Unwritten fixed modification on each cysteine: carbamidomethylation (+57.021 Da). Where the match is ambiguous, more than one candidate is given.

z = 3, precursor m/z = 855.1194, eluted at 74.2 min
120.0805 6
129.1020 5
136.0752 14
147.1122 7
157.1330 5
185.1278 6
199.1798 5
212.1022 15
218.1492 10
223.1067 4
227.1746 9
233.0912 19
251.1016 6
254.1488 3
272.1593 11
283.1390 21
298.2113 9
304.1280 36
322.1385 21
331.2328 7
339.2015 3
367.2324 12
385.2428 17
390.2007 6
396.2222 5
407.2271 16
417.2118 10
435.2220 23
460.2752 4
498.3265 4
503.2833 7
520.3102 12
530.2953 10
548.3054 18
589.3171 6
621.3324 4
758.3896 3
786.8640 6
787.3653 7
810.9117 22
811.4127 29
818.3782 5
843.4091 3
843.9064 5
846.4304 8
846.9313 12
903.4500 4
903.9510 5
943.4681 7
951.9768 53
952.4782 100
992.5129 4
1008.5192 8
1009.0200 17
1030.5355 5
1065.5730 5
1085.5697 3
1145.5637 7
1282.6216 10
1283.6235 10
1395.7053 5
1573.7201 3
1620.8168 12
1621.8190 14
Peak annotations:
y1 +K 147.1122
y2 +A 218.1492
y3 +L 331.2328
y4 +E 460.2752
y5 +E 589.3171
y7 +ND 818.3782
y9 +LV 1030.5355
y10 +D 1145.5637
y11 +H 1282.6216
y12 +L 1395.7053
y15 +PGA 1620.8168
y15++ 810.9117
y16++ +A 846.4304
y17++ +N 903.4500
y18++ +P 951.9768
y19++ +I 1008.5192
b2 +YS 251.1016
b3 +A 322.1385
b4 +I 435.2220
b5 +L 548.3054
y1-H2O 129.1020
y18-NH3++ 943.4681
b2-H2O 233.0912
b3-H2O 304.1280
b4-H2O 417.2118
b5-H2O 530.2953
a2 223.1067
a4 407.2271
a5 520.3102
int AI-CO 157.1330
int AI 185.1278
int IL-CO 199.1798
int PN 212.1022
int IL 227.1746
int SAI-H2O 254.1488
int SAI 272.1593
int PNA 283.1390
int AIL 298.2113
int PGAL 339.2015
int SAIL 385.2428
int IPNA 396.2222
imm Y 136.0752
y15++ 13C 811.4127
y16++ 13C 846.9313
y17++ 13C 903.9510
y18++ 13C 952.4782
y19++ 13C 1009.0200
y11 13C 1283.6235
y15 13C 1621.8190
Interpretation: YSAILIPNAPGALHDLVNDEELAK, 99%
PTMs: none | Elemental formula: C115H183N29O37 | Precursor mass error: +1.3 ppm | Matched intensity: 89% | Bonds covered: 18 of 23 | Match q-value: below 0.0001

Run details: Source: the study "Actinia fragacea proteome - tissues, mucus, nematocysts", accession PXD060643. Species: Actinia fragacea. The sample: material: nematocysts; extract: SDT buffer protein extract, trypsin digest. Proteolytic enzyme: trypsin. Which instrument? Q Exactive HF.